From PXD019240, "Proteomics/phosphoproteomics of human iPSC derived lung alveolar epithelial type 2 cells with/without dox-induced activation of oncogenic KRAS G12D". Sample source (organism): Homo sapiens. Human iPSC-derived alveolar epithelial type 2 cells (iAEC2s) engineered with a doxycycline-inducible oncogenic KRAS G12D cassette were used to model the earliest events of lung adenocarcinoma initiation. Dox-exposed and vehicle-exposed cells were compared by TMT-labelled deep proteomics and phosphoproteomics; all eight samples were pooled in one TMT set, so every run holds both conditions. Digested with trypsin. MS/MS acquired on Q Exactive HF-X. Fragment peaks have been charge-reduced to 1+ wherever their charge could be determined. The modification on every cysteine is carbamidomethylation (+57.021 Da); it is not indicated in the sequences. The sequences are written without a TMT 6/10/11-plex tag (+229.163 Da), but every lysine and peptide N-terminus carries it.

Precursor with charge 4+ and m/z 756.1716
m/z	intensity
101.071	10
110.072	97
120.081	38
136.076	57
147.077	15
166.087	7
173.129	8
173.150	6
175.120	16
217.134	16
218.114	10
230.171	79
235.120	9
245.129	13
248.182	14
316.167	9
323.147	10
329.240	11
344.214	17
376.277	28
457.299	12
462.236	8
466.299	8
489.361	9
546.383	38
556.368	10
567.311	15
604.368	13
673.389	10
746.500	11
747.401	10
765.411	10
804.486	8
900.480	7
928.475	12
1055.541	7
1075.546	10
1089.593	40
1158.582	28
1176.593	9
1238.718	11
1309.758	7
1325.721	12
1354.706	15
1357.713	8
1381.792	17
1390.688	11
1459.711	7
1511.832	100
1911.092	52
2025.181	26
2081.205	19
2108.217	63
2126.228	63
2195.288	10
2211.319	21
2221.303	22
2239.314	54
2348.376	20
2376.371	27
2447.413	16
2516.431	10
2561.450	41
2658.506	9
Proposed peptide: TYRPLNDVHIKDITIHANPFAQ
Confidence: 90%
Modifications: only the fixed ones
Calculated monoisotopic mass: 3020.6602 Da
Bonds covered: 6 of 21
Order not fixed by the main ion series: T1-D7, V8-H9, I10-D12, I13-N18, P19-F20
Ions assigned:
101.071	imm Q
110.072	imm H
120.081	imm F
136.076	imm Y
147.077	y1
218.114	y2
230.171	whole tag
316.167	PFA internal
323.147	HAN internal
462.236	y4
1089.593	b7
1325.721	b9
1911.092	b12